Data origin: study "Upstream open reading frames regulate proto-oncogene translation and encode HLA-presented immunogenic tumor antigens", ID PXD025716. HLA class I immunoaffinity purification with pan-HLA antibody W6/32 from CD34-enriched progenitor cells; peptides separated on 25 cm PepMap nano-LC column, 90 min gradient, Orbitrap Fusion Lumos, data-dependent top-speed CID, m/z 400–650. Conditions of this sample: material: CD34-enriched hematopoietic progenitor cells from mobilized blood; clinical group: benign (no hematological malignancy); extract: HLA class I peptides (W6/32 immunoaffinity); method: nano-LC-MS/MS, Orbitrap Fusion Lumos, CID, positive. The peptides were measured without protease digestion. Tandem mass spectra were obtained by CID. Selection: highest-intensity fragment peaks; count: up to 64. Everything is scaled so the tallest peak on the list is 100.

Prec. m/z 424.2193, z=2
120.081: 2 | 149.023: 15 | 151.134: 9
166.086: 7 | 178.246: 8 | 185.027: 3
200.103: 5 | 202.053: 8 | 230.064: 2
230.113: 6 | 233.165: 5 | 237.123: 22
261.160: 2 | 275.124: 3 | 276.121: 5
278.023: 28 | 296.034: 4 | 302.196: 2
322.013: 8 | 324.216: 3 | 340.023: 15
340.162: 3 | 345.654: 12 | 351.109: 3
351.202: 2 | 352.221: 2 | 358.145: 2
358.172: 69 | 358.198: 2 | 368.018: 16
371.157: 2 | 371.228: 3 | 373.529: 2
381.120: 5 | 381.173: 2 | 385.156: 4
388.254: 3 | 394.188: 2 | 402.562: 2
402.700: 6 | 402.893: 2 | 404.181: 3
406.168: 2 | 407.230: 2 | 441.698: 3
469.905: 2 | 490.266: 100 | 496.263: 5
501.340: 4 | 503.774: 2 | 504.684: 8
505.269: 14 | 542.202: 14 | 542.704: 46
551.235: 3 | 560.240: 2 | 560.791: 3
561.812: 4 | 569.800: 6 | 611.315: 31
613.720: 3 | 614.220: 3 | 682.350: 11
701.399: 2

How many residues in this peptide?
9 residues long.

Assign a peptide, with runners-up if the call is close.
SAAQPGVAF
Confidence in the match: 99%
Could also be: none

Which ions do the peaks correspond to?
* 120.081 = imm(F)
* 166.086 = y(1)
* 200.103 = internal-AQ
* 230.113 = b(3)
* 237.123 = y(2)
* 340.162 = b(4)-18
* 358.172 = b(4)
* 490.266 = y(5)
* 611.315 = b(7)
* 682.350 = b(8)

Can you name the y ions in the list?
y1, y2 and y5.

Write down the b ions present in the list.
b3, b4, b7 and b8.